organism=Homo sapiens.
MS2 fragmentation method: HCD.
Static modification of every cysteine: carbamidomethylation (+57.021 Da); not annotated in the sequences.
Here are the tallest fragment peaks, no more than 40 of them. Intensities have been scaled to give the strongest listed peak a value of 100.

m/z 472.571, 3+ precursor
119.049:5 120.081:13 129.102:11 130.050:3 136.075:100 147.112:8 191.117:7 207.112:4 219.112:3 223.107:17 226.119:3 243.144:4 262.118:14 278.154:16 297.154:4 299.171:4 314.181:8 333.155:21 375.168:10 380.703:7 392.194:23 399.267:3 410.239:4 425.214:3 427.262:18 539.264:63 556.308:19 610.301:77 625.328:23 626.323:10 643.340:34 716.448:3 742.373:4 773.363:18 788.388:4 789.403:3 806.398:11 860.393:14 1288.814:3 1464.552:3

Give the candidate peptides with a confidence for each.
1) KNALESYAFNMK: 99%

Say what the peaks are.
120.081 immonium F, 129.102 y1-H2O, 136.075 immonium Y, 147.112 y1, 191.117 internal-AF-CO, 219.112 internal-AF, 226.119 b2-NH3, 243.144 b2, 262.118 internal-FN, 278.154 y2, 297.154 b3-NH3, 299.171 internal-NAL, 314.181 b3, 333.155 internal-AFN, 375.168 y3-NH3, 392.194 y3, 399.267 a4, 410.239 b4-NH3, 427.262 b4, 539.264 y4, 556.308 b5, 610.301 y5, 625.328 b6-H2O, 643.340 b6, 773.363 y6, 788.388 b7-H2O, 806.398 b7, 860.393 y7

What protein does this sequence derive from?
Heat shock 70 kDa protein 1-like (HSPA1L, P34931), residues 541 to 552 (not unique: other genes encoding it, 2).

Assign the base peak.
The peak at m/z 136.075 comes from immonium Y, that is, the immonium ion of tyrosine.

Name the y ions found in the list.
y1, y2, y3, y4, y5, y6 and y7.

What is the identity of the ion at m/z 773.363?
m/z 773.363: y6, the last 6 residues (YAFNMK), charge 1+.